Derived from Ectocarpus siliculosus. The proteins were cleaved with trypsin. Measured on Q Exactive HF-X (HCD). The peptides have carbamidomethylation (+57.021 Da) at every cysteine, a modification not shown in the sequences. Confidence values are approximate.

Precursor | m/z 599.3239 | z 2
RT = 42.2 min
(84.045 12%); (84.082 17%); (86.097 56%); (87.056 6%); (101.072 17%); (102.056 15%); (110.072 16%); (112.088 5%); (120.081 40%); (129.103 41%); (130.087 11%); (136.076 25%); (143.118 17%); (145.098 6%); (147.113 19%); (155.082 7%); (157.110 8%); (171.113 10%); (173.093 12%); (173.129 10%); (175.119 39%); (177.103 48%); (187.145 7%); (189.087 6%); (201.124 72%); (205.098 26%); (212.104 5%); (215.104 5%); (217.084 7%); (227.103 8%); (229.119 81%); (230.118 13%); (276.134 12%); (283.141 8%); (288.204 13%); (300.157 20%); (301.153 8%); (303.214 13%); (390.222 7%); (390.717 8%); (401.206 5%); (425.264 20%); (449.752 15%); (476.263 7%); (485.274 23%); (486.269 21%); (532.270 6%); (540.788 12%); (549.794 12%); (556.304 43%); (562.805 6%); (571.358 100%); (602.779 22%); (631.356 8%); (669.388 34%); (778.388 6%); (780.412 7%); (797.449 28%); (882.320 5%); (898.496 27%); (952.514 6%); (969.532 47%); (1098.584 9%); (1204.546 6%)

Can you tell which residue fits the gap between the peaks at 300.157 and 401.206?
Gap: 101.049 | Match: threonine (T) | Residue mass: 101.048

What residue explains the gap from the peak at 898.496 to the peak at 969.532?
The interval measures 71.036 and matches alanine (A), residue mass 71.037.

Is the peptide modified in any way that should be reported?
No modification to report.

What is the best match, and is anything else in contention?
VEATQIMHIR
Confidence: almost certain

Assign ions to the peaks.
b2 229.119, a2 201.124, immonium L/I 86.097, y8 969.532, y4 556.304, y1 175.119, y5 669.388, y6 797.449, y7 898.496, y8^2 485.274, y3 425.264, b3 300.157, immonium Q 101.072, immonium H 110.072, immonium E 102.056, y7^2 449.752, y2 288.204, immonium E-H2O 84.045, y9^2 549.794, y9-H2O^2 540.788, internal-AT 173.093, y9 1098.584, internal-ATQ 301.153, internal-ATQ-H2O 283.141, y6-NH3^2 390.717, y1-H2O 157.110, internal-AT-H2O 155.082, y8-H2O^2 476.263, y8-NH3 952.514, internal-AT-CO 145.098, b4 401.206, immonium R-NH3 112.088

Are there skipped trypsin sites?
None were missed.